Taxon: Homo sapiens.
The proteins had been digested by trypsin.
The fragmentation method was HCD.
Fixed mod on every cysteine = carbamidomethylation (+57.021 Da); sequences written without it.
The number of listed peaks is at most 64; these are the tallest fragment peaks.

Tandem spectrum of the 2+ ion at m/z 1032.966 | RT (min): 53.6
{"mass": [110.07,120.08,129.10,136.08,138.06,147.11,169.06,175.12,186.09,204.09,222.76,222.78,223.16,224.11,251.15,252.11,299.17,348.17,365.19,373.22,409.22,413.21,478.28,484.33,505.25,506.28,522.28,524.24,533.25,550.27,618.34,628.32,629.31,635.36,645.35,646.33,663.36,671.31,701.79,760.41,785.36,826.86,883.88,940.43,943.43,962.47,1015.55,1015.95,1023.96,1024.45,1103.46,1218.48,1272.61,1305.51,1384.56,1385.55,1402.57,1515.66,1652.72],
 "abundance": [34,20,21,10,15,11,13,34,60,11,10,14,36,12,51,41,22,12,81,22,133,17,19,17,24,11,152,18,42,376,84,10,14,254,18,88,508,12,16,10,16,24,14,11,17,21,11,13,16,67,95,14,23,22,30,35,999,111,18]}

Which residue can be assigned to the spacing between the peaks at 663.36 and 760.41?
It works out to 97.05, which fits proline (P) (residue mass 97.05).

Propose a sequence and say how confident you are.
GQLNHIPSDCSANFDFSR 99%

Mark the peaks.
imm H (110.07); imm F (120.08); b2-17 (169.06); y1 (175.12); b2 (186.09); internal HI-28 (223.16); internal NH-28 (224.11); internal HI (251.15); internal NH (252.11); b3 (299.17); internal LNH (365.19); y3 (409.22); b4 (413.21); internal LNHI (478.28); a5 (522.28); y4 (524.24); b5-17 (533.25); b5 (550.27); a6 (635.36); b6-18 (645.35); b6-17 (646.33); b6 (663.36); y5 (671.31); y12(2+) (701.79); b7 (760.41); y6 (785.36); y14(2+) (826.86); y15(2+) (883.88); y16(2+) (940.43); y8 (943.43); b9 (962.47); parent-18(2+) (1023.96); parent-17(2+) (1024.45); y9 (1103.46); y10 (1218.48); y11 (1305.51); y12-18 (1384.56); y12-17 (1385.55); y12 (1402.57); y13 (1515.66); y14 (1652.72)

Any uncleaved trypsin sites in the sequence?
Missed cleavages: none.